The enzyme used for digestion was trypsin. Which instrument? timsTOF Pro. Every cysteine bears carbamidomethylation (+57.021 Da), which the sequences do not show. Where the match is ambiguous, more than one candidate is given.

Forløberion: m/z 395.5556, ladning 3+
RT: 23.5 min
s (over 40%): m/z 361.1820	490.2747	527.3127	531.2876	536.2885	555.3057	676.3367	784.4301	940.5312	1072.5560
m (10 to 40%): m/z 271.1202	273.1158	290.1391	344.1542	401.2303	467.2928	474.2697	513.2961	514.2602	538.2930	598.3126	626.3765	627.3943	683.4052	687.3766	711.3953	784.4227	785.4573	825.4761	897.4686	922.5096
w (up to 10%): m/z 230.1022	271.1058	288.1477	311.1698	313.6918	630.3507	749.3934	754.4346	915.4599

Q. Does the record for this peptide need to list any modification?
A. None.

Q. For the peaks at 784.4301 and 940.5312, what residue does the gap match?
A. For a gap of 156.1011, the match is arginine (R), with residue mass 156.1011.

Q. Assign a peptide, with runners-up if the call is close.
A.
  IMRPGVGLADR	near certain

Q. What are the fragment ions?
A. 361.1820 y(3) | 474.2697 y(4) | 531.2876 y(5) | 630.3507 y(6) | 687.3766 y(7) | 784.4301 y(8) | 940.5312 y(9) | 536.2885 y(10)++ | 401.2303 b(3) | 555.3057 b(5) | 711.3953 b(7) | 273.1158 y(2)-NH3 | 344.1542 y(3)-NH3 | 514.2602 y(5)-NH3 | 527.3127 a(5) | 683.4052 a(7) | 288.1477 internal-MR | 311.1698 internal-PGVG

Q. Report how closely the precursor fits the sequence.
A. m/z calculated: 395.5571. Resulting error: -3.9 ppm.